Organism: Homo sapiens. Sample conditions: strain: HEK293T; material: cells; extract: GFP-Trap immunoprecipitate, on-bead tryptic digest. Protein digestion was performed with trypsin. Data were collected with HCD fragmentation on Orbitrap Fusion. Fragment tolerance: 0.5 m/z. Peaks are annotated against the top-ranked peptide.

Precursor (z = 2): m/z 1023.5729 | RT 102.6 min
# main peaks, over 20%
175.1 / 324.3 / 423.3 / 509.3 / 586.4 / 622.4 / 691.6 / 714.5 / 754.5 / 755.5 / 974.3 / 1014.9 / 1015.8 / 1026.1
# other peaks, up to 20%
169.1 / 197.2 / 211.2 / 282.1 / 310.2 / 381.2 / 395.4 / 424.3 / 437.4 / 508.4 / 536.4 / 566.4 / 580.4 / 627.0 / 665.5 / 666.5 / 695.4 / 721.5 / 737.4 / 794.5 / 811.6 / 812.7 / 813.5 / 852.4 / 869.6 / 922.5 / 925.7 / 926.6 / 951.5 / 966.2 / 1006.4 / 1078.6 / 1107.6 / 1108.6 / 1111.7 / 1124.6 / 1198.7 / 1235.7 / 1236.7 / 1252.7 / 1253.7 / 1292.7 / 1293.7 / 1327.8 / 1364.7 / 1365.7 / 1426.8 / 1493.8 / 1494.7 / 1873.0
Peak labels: y(1) +R (175.1) | y(5) (754.5) | y(6) +D (869.6) | y(9) +GVV (1124.6) | y(10) +Q (1252.7) | y(10)++ (627.0) | y(11)++ +E (691.6) | y(13)++ +LE (812.7) | y(15)++ +LL (925.7) | y(16)++ +P (974.3) | b(2) +VP (197.2) | b(3) +L (310.2) | b(4) +L (423.3) | b(5) +L (536.4) | b(6) +E (665.5) | b(7) +E (794.5) | b(8) +Q (922.5) | b(10) +GV (1078.6) | b(12) +VD (1292.7) | y(5)-NH3 (737.4) | y(6)-NH3 (852.4) | y(9)-NH3 (1107.6) | y(10)-NH3 (1235.7) | y(11)-NH3 (1364.7) | y(12)-NH3 (1493.8) | a(2) (169.1) | a(3) (282.1) | a(4) (395.4) | a(5) (508.4) | y(7)-NH3 or a(9) (951.5) | prec-H2O++ (1014.9) | b(4) iso1 (424.3) | b(6) iso1 (666.5) | y(5) iso1 (755.5) | y(9)-NH3 iso1 (1108.6) | y(10)-NH3 iso1 (1236.7) | y(10) iso1 (1253.7) | b(12) iso1 (1293.7) | y(11)-NH3 iso1 (1365.7) | y(12)-NH3 iso1 (1494.7)
Putative peptide: VPLLLEEQGVVDYFLRR
How sure: 0.99
PTMs: none | Share of listed intensity explained: 65% | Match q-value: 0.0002 | Measured neutral mass: 2045.131 Da | Residues the ladder does not order: G9-V10, Y13-R16